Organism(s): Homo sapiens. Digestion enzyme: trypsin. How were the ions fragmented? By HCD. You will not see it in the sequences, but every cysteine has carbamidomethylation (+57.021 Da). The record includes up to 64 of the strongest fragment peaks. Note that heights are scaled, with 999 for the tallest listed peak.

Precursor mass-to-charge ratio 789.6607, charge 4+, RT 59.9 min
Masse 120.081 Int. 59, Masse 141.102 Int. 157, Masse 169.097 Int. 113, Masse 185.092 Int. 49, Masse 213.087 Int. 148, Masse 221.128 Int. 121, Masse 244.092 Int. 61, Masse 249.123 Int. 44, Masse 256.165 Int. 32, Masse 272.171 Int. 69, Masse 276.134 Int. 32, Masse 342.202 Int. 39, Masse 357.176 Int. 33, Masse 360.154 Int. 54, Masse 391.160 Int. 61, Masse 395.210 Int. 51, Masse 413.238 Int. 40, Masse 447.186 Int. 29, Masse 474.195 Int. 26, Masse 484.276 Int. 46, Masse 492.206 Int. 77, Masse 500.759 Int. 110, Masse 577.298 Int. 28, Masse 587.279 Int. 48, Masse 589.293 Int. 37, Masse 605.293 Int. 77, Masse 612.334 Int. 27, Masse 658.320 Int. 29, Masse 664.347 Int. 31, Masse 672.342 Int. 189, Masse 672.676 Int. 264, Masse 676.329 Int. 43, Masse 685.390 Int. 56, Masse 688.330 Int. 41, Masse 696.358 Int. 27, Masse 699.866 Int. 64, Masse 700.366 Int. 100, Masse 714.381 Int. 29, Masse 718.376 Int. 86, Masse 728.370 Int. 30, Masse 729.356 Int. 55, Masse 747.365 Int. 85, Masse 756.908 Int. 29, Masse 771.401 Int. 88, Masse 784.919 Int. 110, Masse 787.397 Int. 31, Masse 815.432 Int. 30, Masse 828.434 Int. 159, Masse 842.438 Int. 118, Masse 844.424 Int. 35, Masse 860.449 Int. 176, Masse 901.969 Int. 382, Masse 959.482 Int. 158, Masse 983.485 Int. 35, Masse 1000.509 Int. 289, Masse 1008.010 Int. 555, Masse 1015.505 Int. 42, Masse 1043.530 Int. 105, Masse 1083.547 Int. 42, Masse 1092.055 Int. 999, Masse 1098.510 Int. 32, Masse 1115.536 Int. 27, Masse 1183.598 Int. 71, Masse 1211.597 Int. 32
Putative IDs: {"TFQDILAAIPAPDFSGLAVIDWEAWRPR": "99%"}
Mods: none
Monoisotopic mass: 3154.6240 Da
Bonds covered: 18 of 27
From protein: Hyaluronidase-1 (HYAL1, Q12794)
Location: 109-136
Protein's organism: Homo sapiens
Precursor neutral mass: 3154.614 Da
Peak assignments: [(272.171, "y2"), (685.390, "y5"), (1000.509, "y7"), (500.759, "y7^2"), (1115.536, "y8"), (664.347, "y10^2"), (699.866, "y11^2"), (784.919, "y13^2"), (828.434, "y14^2"), (901.969, "y15^2"), (959.482, "y16^2"), (1008.010, "y17^2"), (672.342, "y17^3"), (1043.530, "y18^2"), (1092.055, "y19^2"), (728.370, "y19^3"), (249.123, "b2"), (492.206, "b4"), (605.293, "b5"), (718.376, "b6"), (860.449, "b8"), (983.485, "y7-NH3"), (1098.510, "y8-NH3"), (1211.597, "y9-NH3"), (1083.547, "y19-NH3^2"), (360.154, "b3-NH3"), (474.195, "b4-H2O"), (587.279, "b5-H2O"), (700.366, "b6-H2O"), (771.401, "b7-H2O"), (842.438, "b8-H2O"), (221.128, "a2"), (577.298, "a5"), (141.102, "int PA-CO"), (169.097, "int PA"), (185.092, "int PD-CO"), (213.087, "int PD"), (244.092, "int QD"), (256.165, "int LAA"), (276.134, "int FQ"), (342.202, "int DIL"), (357.176, "int QDI"), (391.160, "int FQD"), (413.238, "int DILA"), (447.186, "int PDFS"), (120.081, "Imm-F"), (672.676, "y17^3 13C")]